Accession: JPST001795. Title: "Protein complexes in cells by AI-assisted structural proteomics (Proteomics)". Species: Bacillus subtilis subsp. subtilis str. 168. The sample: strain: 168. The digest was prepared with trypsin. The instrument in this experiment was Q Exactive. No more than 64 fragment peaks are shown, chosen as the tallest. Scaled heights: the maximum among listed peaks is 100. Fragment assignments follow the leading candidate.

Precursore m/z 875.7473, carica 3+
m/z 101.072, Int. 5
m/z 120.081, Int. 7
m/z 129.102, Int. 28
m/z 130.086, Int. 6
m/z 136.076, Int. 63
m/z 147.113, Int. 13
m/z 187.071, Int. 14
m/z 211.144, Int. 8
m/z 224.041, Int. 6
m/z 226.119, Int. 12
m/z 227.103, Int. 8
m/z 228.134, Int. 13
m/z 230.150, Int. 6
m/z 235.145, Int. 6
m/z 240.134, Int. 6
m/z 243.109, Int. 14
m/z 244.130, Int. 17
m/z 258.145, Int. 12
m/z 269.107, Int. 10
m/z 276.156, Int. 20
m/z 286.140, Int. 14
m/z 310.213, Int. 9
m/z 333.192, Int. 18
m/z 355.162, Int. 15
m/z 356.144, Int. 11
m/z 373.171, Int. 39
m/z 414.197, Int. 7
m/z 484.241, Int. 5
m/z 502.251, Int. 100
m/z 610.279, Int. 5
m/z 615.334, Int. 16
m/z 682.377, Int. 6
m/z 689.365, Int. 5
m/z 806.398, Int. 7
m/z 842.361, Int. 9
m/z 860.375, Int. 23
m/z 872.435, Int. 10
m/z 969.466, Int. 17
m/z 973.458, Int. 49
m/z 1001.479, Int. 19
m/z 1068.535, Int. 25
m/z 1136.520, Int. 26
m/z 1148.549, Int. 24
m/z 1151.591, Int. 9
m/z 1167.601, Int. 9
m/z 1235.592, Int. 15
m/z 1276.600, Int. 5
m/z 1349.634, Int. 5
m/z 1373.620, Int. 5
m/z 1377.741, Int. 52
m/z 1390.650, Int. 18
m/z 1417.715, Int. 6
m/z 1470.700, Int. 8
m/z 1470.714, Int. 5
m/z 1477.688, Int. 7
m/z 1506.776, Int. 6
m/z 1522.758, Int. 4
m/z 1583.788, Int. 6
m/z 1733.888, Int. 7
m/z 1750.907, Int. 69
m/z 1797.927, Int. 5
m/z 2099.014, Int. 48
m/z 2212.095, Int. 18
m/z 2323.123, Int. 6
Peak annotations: y4+ 502.251, Imm-Y 136.076, b9+ 973.458, y1-H2O+ 129.102, b10+ 1136.520, y9+ 1148.549, b8+ 860.375, y2+ 276.156, y8+ 1001.479, y11+ 1390.650, y5+ 615.334, b11+ 1235.592, int. NQ 243.109, y1+ 147.113, int. GLG 228.134, y2-H2O+ 258.145, int. PEE 356.144, y7+ 872.435, b2+ 269.107, b8-H2O+ 842.361, int. PE 227.103, int. LP 211.144, Imm-F 120.081, b13+ 1477.688, y1-NH3+ 130.086, b12+ 1349.634, Imm-Q 101.072, b6+ 610.279, y10+ 1276.600, y11-NH3+ 1373.620, y4-H2O+ 484.241
Candidate peptides:
#1 MHGLGNSYIYVNQFEEQLPEEK: 99%
Molecular formula: C117H173N29O38S
Monoisotopic mass: 2624.2217 Da
Mass error: -0.6 ppm
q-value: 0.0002
Protein: Diaminopimelate epimerase (dapF, O32114)
Position in protein: 9-30
Observed mass: 2624.220 Da
Order taken from the database: M1-H2, G3-N6, S7-Y8, E16-Q17, P19-E20